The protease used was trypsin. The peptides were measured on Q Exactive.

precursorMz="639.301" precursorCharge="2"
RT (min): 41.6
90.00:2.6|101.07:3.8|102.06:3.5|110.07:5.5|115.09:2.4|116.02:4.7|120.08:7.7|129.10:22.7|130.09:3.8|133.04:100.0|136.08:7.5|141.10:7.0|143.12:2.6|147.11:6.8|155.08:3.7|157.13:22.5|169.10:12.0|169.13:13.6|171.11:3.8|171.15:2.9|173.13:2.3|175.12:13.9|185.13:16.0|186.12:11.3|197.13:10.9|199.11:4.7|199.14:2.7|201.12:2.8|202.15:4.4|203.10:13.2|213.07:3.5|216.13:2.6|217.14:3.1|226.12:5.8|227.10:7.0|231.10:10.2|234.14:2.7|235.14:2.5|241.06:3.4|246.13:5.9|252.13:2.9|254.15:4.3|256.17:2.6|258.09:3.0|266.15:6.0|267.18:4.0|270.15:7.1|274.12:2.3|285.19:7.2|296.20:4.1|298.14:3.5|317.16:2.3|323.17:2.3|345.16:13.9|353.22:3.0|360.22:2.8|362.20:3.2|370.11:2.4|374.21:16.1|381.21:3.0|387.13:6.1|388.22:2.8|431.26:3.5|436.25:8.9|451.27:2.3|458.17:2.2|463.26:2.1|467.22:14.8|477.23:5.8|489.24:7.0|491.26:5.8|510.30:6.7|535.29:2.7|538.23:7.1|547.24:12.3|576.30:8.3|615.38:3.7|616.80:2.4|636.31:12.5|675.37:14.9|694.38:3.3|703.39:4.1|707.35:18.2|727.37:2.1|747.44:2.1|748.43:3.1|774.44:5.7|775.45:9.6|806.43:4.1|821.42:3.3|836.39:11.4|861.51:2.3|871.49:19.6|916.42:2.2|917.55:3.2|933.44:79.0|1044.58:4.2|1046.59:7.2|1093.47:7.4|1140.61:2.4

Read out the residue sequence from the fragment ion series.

Precursor m/z 639.301 at 2+ works out to 1276.587 Da neutral mass.

Take water plus a proton (19.018) as the start and read the y series from the C-terminus:
y1 175.12: +156.10 = R
y3 374.21: +199.09 = a mass that would fit A + Q
y4 489.24: +115.03 = D
y5 636.31: +147.07 = F
y6 707.35: +71.04 = A
y7 836.39: +129.04 = E
y8 933.44: +97.05 = P
y9 1093.47: +160.03 = C(+57.02)
Interval from the last y ion to the full peptide (MH+): 184.12 = a mass that would fit A + L/I

b series, N-terminal end first, starting from the mass of a proton (1.007):
b2 185.13: +184.12 = a mass that would fit A + L/I
b3 345.16: +160.03 = C(+57.02)

Putting the steps together: [184.12]C[Carbamidomethyl]PEAFD[199.09]R. This is not a full sequence.

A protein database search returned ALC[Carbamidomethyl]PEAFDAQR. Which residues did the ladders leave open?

Gap 184.12 -> AL (184.121)
Gap 199.09 -> AQ (199.096)
Peptide mass: 1276.587 Da (calculated).

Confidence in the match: almost certain, 99%
Annotation:
133.04: immonium C(cam)
933.44: y8
157.13: a2
707.35: y6
374.21: y3
185.13: b2
467.22: y8^2+
345.16: b3
175.12: y1
636.31: y5
547.24: y9^2+
836.39: y7
120.08: immonium F
1093.47: y9
538.23: y9-H2O^2+
489.24: y4
387.13: int. C[Carbamidomethyl]PE
101.07: immonium Q
298.14: int. PEA
102.06: immonium E
317.16: a3
916.42: y8-NH3
458.17: int. C[Carbamidomethyl]PEA